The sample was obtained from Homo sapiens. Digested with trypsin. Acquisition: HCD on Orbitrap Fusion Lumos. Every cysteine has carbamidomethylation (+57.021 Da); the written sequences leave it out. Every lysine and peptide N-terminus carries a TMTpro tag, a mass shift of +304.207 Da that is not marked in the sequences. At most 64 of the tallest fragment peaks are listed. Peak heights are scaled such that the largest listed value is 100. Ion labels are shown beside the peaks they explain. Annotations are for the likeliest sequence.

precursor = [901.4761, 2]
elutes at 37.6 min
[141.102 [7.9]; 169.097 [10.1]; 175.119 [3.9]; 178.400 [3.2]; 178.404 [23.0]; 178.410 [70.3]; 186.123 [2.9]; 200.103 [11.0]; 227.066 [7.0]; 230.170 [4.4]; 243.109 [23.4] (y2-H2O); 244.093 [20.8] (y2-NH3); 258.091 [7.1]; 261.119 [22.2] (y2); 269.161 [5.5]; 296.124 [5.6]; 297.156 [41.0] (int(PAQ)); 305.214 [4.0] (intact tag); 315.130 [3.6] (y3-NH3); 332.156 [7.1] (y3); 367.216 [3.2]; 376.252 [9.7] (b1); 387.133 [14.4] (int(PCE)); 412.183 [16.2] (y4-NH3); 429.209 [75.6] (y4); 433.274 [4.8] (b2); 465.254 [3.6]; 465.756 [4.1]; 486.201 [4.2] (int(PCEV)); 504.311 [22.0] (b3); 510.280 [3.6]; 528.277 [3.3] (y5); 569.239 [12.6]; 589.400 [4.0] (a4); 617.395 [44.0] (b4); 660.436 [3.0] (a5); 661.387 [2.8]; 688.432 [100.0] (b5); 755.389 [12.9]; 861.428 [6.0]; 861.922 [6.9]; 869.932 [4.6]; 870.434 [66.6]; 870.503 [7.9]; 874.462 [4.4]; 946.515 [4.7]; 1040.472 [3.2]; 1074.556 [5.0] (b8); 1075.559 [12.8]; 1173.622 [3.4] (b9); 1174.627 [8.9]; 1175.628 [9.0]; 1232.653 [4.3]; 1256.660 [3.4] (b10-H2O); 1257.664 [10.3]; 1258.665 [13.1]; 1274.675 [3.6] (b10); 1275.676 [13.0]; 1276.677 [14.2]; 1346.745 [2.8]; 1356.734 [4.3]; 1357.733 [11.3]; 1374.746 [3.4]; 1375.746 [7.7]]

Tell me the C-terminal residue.
Asparagine, symbol N.

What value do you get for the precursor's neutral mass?
The m/z less the proton mass (1.00728), all multiplied by 2, is 1800.938 Da.

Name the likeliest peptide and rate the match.
AGAIAPCEVTVPAQN
Assignment confidence: near certain

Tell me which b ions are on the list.
b1, b2, b3, b4, b5, b8, b9 and b10.